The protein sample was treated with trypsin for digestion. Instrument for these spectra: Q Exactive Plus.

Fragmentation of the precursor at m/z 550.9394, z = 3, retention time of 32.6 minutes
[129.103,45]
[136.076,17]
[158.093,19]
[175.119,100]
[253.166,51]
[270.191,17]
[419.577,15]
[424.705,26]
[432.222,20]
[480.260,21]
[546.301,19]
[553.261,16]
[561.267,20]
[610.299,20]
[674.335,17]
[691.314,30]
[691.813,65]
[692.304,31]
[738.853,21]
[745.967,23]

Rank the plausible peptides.
LRFEQERMEQER (99%)

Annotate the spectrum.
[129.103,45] [?]
[136.076,17] [?]
[158.093,19] [y1-NH3]
[175.119,100] [y1]
[253.166,51] [b2-NH3]
[270.191,17] [b2]
[419.577,15] [?]
[424.705,26] [y6^2+]
[432.222,20] [y3]
[480.260,21] [b7^2+]
[546.301,19] [b4]
[553.261,16] [y8^2+]
[561.267,20] [y4]
[610.299,20] [b9^2+]
[674.335,17] [b10^2+]
[691.314,30] [y10^2+]
[691.813,65] [?]
[692.304,31] [y5]
[738.853,21] [b11^2+]
[745.967,23] [?]

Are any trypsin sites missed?
Cleavage was missed after R2 and R7, for a total of 2.

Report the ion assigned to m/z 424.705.
The ion y6^2+ gives the peak at m/z 424.705; it corresponds to the last 6 residues (RMEQER), charge 2+.

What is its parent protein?
Drebrin (Dbn1, Q07266), residues 204 to 215.